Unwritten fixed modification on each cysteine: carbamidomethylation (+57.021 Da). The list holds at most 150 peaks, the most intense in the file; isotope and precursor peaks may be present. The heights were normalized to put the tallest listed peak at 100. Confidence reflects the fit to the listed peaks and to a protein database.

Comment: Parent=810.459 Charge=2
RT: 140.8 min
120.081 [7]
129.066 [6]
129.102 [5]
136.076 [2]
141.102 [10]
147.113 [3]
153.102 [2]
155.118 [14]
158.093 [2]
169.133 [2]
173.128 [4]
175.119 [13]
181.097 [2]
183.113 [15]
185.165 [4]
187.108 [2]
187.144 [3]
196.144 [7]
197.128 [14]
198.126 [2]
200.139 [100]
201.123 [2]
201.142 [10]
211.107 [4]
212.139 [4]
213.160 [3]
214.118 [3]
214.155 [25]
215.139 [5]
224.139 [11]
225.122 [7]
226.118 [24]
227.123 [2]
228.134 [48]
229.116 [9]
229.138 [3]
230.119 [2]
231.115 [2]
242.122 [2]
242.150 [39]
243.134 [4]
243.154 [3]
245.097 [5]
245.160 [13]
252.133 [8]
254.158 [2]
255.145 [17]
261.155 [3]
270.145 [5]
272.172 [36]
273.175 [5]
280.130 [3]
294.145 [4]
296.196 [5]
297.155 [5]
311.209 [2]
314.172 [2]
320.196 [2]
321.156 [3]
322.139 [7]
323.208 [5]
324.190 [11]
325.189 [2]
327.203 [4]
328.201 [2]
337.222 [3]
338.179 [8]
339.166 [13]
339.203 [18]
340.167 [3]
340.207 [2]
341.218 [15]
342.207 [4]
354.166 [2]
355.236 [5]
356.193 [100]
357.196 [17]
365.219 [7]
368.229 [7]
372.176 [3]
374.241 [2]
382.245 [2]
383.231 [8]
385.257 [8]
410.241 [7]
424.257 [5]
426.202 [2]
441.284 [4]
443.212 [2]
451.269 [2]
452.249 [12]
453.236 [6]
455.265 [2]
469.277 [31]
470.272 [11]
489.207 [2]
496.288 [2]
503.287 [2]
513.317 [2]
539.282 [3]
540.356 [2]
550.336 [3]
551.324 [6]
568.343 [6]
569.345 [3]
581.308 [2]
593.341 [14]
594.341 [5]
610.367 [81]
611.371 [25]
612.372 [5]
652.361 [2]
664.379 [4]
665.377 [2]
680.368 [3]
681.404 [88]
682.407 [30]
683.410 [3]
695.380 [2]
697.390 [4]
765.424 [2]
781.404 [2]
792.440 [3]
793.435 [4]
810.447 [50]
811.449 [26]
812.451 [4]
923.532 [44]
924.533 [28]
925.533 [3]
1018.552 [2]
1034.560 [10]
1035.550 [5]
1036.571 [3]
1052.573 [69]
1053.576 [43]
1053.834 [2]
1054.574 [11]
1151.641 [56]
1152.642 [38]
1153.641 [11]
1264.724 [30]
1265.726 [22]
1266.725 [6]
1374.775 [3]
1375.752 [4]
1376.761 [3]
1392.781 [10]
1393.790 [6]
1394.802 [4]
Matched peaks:
y1+ 175.119
y2+ 272.172
y3+ 385.257
y4+ 513.317
y5+ 610.367
y6+ 681.404
y8+ 923.532
y9+ 1052.573
y10+ 1151.641
y11+ 1264.724
y12+ 1392.781
b2+ 228.134
b3+ 356.193
b4+ 469.277
b5+ 568.343
b6+ 697.390
y1-NH3+ 158.093
y2-NH3+ 255.145
y3-NH3+ 368.229
y4-NH3+ 496.288
y5-NH3+ 593.341
y6-NH3+ 664.379
y7-H2O+ 792.440
y9-H2O+ 1034.560
y9-NH3+ 1035.550
y12-H2O+ 1374.775
y12-NH3+ 1375.752
b2-NH3+ 211.107
b3-H2O+ 338.179
b3-NH3+ 339.166
b4-H2O+ 451.269
b4-NH3+ 452.249
b5-H2O+ 550.336
b5-NH3+ 551.324
a2+ 200.139
a3+ 328.201
a4+ 441.284
internal LV-CO 185.165
internal VE-CO 201.123
internal LV 213.160
internal IQ-CO 214.155
internal EL-CO 215.139
internal EL-H2O 225.122
internal PQ 226.118
internal VE 229.116
internal IQ 242.150
internal EL 243.134
internal APQ 297.155
internal LEA 314.172
internal PQL 339.203
internal QLV 341.218
internal ELE-H2O 354.166
internal IQL 355.236
internal ELE 372.176
internal APQL 410.241
internal ELEA 443.212
a2+ M+1 201.142
internal PQ M+1 227.123
b2+ M+1 229.138
internal VE M+1 230.119
internal IQ M+1 243.154
y2+ M+1 273.175
b3-NH3+ M+1 340.167
internal PQL M+1 340.207
b3+ M+1 357.196
b5+ M+1 569.345
y5-NH3+ M+1 594.341
y5+ M+1 611.371
y5+ M+2 612.372
y6-NH3+ M+1 665.377
y6+ M+1 682.407
y6+ M+2 683.410
y8+ M+1 924.533
y8+ M+2 925.533
y9+ M+1 1053.576
y9+ M+2 1054.574
y10+ M+1 1152.642
y10+ M+2 1153.641
y11+ M+1 1265.726
y11+ M+2 1266.725
y12-NH3+ M+1 1376.761
y12+ M+1 1393.790
y12+ M+2 1394.802
Likeliest peptide: NIQLVELEAPQLPR
ID confidence: high
Calculated mass: 1618.9043 Da
Bond coverage: 11 of 13
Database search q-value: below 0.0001
Taxon: Proteus mirabilis
Order taken from the database: N1-I2, L7-E8

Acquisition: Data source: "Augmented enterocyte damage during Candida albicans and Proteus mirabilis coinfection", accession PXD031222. The study's record names Candida albicans and Proteus mirabilis HI4320. Conditions of this sample: strain: HI4320; medium: KBM cell culture medium; treatment: none (unconditioned medium); time: 5 h. Digestion: trypsin. For these measurements the instrument was Q Exactive HF.